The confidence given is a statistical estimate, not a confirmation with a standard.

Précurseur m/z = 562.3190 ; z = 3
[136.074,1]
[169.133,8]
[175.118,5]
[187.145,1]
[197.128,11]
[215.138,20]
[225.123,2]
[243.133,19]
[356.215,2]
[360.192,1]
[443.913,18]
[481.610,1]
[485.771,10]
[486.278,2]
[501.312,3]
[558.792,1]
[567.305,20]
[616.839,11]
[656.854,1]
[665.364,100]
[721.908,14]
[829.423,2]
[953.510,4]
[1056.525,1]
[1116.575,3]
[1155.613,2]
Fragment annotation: y11(2+) 665.364, a2 215.138, y9(2+) 567.305, b2 243.133, y11(3+) 443.913, y12(2+) 721.908, y10(2+) 616.839, internal PV 197.128, y8(2+) 485.771, internal PV-CO 169.133, y1 175.118, y8-NH3 953.510, y4 501.312, y9-NH3 1116.575, b2-H2O 225.123, b3 356.215, y12(3+) 481.610, y11-NH3(2+) 656.854, y9-NH3(2+) 558.792, imm Y 136.074, internal PVY 360.192
What it could be: {"ELLPVYPTRDNLVR": 0.99}
Modifications: none; Molecular formula: C76H125N21O22; Calculated monoisotopic mass: 1683.9308 Da; Mass error: +2.6 ppm; Explained intensity: 97%; Bond coverage: 7 of 13; Neutral mass: 1683.935 Da

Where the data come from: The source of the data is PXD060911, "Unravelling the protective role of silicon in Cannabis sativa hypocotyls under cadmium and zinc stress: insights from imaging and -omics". Organism: Cannabis sativa. Proteolysis: trypsin. Measured on TripleTOF 6600 (CID).